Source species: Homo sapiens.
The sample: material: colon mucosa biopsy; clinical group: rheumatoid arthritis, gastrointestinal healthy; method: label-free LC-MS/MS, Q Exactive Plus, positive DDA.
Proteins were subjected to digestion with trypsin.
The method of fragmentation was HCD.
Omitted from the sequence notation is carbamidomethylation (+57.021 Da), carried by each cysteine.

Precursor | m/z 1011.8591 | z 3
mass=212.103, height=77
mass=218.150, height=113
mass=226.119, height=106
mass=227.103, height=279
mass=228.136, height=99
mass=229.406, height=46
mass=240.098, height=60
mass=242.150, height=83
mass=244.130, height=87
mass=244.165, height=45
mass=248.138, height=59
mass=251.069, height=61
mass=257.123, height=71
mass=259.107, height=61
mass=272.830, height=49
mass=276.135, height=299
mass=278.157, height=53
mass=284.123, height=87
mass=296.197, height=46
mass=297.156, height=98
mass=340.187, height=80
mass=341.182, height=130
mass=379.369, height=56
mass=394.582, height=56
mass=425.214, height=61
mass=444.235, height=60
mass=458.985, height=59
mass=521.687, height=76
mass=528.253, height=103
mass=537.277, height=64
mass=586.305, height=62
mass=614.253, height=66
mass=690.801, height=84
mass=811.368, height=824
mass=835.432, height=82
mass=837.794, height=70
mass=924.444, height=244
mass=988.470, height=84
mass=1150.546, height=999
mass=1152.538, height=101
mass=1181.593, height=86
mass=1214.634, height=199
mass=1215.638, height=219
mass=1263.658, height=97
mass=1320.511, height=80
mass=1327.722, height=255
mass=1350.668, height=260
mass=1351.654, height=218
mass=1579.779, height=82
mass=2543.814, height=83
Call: FQVDNNNRLLLQQVSLPELPGEYSMK isolated at M+1 (high)
Modified residues: none; Chemical formula: C134H214N36O42S; Theoretical neutral mass: 3031.5437 Da; Matched intensity: 64%; Protein: Alpha-2-macroglobulin (A2M, P01023); Residues: 1290-1315; Protein's organism: Homo sapiens; Precursor neutral mass: 3032.555 Da (M+1 peak)
Ions assigned:
ion	m/z
y2+	278.157
y4+	528.253
y7+	811.368
y8+	924.444
y10+	1150.546
y12+	1350.668
b2+	276.135
b8+	988.470
b10+	1214.634
b11+	1327.722
y22-NH3++	1263.658
b2-NH3+	259.107
a2+	248.138
int(PE)	227.103
int(QV)	228.136
int(LQ)	242.150
int(PGE)	284.123
int(LPE)	340.187
b10+ isotope	1215.638